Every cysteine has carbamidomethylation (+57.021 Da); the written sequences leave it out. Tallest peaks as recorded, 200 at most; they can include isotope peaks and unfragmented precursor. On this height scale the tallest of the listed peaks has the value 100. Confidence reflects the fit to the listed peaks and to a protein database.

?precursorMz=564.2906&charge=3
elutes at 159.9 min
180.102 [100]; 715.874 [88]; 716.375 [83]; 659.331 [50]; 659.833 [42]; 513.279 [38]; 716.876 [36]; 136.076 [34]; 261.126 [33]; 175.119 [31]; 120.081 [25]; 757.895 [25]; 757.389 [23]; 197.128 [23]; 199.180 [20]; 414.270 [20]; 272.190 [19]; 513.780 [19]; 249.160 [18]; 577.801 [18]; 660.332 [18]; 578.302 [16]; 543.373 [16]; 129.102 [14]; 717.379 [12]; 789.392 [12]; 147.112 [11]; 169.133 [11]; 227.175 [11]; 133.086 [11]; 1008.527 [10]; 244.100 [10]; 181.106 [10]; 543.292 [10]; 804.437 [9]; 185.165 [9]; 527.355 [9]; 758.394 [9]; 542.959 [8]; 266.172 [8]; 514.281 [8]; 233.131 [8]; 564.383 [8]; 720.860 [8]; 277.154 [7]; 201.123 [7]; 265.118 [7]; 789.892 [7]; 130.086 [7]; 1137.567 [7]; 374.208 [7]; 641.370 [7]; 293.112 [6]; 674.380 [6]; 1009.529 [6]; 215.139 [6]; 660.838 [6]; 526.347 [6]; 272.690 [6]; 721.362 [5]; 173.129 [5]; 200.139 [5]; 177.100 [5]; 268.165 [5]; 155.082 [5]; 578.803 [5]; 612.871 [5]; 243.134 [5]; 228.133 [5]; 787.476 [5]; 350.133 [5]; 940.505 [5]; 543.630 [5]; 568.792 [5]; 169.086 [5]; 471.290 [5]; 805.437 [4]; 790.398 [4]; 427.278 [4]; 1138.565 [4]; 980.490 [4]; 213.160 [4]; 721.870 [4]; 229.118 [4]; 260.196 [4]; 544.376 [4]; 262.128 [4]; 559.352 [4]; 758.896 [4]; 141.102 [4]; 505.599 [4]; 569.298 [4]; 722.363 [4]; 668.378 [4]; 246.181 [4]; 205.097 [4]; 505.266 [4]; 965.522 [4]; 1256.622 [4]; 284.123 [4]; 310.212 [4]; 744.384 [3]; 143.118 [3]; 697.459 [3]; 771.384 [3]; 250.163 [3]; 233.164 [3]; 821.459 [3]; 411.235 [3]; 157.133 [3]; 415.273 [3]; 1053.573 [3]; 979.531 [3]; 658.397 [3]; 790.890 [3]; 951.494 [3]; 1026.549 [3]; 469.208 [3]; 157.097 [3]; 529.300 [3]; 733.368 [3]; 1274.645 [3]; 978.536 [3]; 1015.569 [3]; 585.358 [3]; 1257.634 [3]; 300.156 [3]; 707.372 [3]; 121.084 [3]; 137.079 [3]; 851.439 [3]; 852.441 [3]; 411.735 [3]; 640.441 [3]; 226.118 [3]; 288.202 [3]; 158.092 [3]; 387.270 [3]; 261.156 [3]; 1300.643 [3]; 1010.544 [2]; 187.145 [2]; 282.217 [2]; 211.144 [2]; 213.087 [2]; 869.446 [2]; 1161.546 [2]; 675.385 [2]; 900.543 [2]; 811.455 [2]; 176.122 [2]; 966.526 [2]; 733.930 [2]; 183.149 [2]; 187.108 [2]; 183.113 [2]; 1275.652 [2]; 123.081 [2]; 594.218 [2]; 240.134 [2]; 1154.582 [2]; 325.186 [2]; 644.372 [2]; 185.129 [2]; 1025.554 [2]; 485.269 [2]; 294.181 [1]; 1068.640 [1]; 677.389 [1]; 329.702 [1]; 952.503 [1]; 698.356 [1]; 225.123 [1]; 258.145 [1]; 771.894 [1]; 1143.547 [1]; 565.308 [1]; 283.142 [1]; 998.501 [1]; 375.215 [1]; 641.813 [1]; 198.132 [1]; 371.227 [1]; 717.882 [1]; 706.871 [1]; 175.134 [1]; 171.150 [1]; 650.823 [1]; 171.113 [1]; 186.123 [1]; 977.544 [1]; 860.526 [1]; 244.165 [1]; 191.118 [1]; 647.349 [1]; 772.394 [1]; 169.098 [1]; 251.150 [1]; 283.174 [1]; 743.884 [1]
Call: LM[+15.9949]LYEGFYDVLRR
Match confidence: 99%
Modified residues: oxidation on M2
Elemental formula: C78H119N19O21S
Precursor mass error: -2.9 ppm
Cleavages seen: 9 of 12
Species: Homo sapiens
Precursor neutral mass: 1689.850 Da
Ion assignments: y1+ at 175.119, y4+ at 543.373, y4++ at 272.190, y5+ at 658.397, y5++ at 329.702, y6+ at 821.459, y6++ at 411.235, y8+ at 1025.554, y8++ at 513.279, y9+ at 1154.582, y9++ at 577.801, y10++ at 659.331, y11++ at 715.874, y12++ at 789.392, b2+ at 261.126, b3+ at 374.208, y1-NH3+ at 158.092, y3-NH3+ at 427.278, y4-NH3+ at 526.347, y5-NH3+ at 641.370, y6-NH3+ at 804.437, y7-NH3+ at 951.494, y8-NH3+ at 1008.527, y9-NH3+ at 1137.567, y9-H2O++ at 568.792, y10-NH3+ at 1300.643, y10-NH3++ at 650.823, y11-H2O++ at 706.871, y12-CH4SO++ at 757.389, b2-CH4SO+ at 197.128, b3-CH4SO+ at 310.212, a2+ at 233.131, p-CH4SO+++ at 542.959, internal-GF-CO at 177.100, internal-VL-CO at 185.165, internal-GF at 205.097, internal-VL at 213.160, internal-LY-CO at 249.160, internal-YE-CO at 265.118, internal-LY at 277.154, internal-YE at 293.112, internal-YEG at 350.133, imm(F) at 120.081, imm(Y) at 136.076, imm(F) isotope at 121.084, imm(Y) isotope at 137.079, y1+ isotope at 176.122, b2-CH4SO+ isotope at 198.132, internal-LY-CO isotope at 250.163, b2+ isotope at 262.128, y4++ isotope at 272.690, b3+ isotope at 375.215, y6++ isotope at 411.735, y8++ isotope at 513.780, y8++ 2nd isotope at 514.281, p-CH4SO+++ isotope at 543.292, p-CH4SO+++ 2nd isotope at 543.630, y4+ isotope at 544.376, y9-H2O++ isotope at 569.298, y9++ isotope at 578.302, y9++ 2nd isotope at 578.803, y10++ isotope at 659.833, y10++ 2nd isotope at 660.332, y10++ 3rd isotope at 660.838, y11++ isotope at 716.375, y11++ 2nd isotope at 716.876, y11++ 3rd isotope at 717.379, y12-CH4SO++ isotope at 757.895, y12-CH4SO++ 2nd isotope at 758.394, y12-CH4SO++ 3rd isotope at 758.896, y12++ isotope at 789.892, y12++ 2nd isotope at 790.398, y6-NH3+ isotope at 805.437, y7-NH3+ isotope at 952.503, y8-NH3+ isotope at 1009.529, y9-NH3+ isotope at 1138.565

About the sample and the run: The sample was taken from Homo sapiens. Experimental condition: run type: fraction series; strain: HEK293; material: cells; dose: 250 µg peptide; fraction: 05. The protein sample was treated with trypsin for digestion. The data were collected using HCD fragmentation.